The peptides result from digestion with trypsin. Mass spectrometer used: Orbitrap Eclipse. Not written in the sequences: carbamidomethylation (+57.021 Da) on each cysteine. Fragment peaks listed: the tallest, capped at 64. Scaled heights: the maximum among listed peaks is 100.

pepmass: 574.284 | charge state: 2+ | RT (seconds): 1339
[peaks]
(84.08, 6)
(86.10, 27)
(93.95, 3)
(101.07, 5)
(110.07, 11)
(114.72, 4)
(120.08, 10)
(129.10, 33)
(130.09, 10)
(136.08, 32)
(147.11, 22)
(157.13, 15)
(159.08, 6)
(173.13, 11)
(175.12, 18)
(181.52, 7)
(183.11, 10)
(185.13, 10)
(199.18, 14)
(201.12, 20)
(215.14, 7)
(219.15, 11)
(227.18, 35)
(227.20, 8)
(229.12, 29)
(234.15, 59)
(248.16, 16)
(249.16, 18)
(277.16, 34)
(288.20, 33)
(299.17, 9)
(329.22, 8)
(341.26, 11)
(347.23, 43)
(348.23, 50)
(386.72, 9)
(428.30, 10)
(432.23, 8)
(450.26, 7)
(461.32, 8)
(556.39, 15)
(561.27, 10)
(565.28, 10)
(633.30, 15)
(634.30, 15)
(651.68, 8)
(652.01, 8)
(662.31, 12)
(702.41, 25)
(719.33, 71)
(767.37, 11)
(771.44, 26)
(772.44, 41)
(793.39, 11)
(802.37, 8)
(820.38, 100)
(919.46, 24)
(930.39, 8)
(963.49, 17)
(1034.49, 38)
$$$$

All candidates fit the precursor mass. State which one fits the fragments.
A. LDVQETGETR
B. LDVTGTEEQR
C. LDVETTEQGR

Answer: B
Matches among the b and y ions: 5 for A, 9 for B and 5 for C.

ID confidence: 99%
Peak annotations: 86.10 is immonium L/I, 101.07 is immonium Q, 175.12 is y1, 201.12 is a2, 229.12 is b2, 432.23 is y3, 561.27 is y4, 565.28 is parent-H2O++, 662.31 is y5, 719.33 is y6, 802.37 is y7-H2O, 820.38 is y7, 919.46 is y8, 1034.49 is y9